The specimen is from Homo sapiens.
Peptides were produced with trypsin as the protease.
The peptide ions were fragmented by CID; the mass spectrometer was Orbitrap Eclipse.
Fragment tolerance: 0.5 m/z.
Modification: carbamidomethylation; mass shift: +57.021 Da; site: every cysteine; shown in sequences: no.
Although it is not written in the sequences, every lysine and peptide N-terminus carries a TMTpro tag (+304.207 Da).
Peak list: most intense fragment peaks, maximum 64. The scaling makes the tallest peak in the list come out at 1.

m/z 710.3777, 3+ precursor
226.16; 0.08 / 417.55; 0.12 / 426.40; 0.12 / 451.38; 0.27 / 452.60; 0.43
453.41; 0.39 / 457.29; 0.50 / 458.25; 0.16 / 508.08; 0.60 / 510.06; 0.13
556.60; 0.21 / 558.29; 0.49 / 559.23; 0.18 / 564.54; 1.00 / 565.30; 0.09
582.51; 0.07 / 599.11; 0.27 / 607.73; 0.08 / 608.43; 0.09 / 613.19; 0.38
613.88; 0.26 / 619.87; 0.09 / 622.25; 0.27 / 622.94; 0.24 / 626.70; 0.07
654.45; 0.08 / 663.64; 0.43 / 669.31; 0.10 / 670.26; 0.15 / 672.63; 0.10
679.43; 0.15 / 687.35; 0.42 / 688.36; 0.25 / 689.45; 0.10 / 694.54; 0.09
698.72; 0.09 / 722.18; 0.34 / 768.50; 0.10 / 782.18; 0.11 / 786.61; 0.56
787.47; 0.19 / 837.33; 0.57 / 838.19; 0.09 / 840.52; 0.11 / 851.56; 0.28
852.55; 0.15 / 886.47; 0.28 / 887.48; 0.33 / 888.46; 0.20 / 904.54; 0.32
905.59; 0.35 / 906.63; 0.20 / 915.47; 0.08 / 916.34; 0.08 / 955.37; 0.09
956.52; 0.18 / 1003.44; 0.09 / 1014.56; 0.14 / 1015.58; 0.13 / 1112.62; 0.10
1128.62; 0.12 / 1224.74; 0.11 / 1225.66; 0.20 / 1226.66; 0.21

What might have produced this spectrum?
#1 FQGTLYLSEVETPNAR (almost certain)

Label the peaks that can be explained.
564.54 b7^2 | 837.33 b12^2 | 786.61 b11^2 | 457.29 y4 | 558.29 y5 or y10^2 | 663.64 b9-18^2 | 687.35 y6 | 722.18 b10^2 | 851.56 b5 | 599.11 b8-18^2 | 688.36 y6 M+1 | 852.55 b5 M+1 | 1014.56 b6 | 672.63 b9^2 | 768.50 y7-18 | 915.47 y8 | 607.73 b8^2

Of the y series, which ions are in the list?
y4, y6 and y8.

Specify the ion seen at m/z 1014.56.
The annotation at m/z 1014.56 is b6, which stands for the first 6 residues (FQGTLY), charge 1+.